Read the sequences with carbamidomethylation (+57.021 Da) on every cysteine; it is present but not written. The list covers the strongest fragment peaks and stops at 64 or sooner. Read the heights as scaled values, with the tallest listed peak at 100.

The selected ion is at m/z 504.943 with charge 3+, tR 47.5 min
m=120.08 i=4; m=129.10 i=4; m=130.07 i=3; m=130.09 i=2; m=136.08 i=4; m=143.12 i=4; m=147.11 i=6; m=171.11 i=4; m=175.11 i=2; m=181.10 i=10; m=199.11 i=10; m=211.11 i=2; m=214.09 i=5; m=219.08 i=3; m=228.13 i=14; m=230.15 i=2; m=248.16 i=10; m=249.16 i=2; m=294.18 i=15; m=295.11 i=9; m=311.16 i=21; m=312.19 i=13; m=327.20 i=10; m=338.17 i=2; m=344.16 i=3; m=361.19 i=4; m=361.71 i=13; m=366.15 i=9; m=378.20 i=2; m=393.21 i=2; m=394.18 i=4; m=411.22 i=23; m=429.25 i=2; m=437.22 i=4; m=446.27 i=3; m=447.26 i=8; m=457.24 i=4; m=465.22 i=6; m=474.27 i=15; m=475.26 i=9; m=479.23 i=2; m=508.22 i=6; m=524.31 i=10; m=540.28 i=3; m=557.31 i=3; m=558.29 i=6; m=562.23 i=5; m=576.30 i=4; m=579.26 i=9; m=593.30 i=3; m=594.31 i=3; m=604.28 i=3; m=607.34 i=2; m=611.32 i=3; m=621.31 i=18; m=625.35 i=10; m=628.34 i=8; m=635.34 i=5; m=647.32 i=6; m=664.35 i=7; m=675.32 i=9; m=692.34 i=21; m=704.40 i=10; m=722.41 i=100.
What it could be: {"INVFM(ox)AVPTIYTK": "high"}
PTMs: oxidation on M5 | Formula: C71H113N15O19S | Calculated monoisotopic mass: 1511.8058 Da | Matched intensity: 80% | Bonds covered: 11 of 12 | Protein: Malonate--CoA ligase ACSF3, mitochondrial (ACSF3, Q4G176) | Residues the ladder does not order: I1-N2
Annotation:
ion	m/z
y1	147.11
y2	248.16
y3	411.22
y4	524.31
y5	625.35
y6	722.41
y6^2	361.71
b2	228.13
b3	327.20
b4	474.27
b5	621.31
b6	692.34
y1-H2O	129.10
y1-NH3	130.09
y2-H2O	230.15
y3-H2O	393.21
y5-H2O	607.34
y6-H2O	704.40
b2-NH3	211.11
b4-NH3	457.24
b5-CH4SO	557.31
b5-NH3	604.28
b6-CH4SO	628.34
b6-NH3	675.32
a4	446.27
a6	664.35
internal AV-CO	143.12
internal AV	171.11
internal PT-H2O	181.10
internal PT	199.11
internal M(ox)A	219.08
internal PTI-H2O	294.18
internal FM(ox)	295.11
internal PTI	312.19
internal NVF	361.19
internal FM(ox)A	366.15
internal TIY	378.20
internal VFM(ox)	394.18
internal VFM(ox)A	465.22
internal NVFM(ox)	508.22
internal PTIYT	576.30
imm F	120.08
imm Y	136.08

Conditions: Sample from Homo sapiens. The protein sample was treated with trypsin for digestion. Fragmentation used: HCD.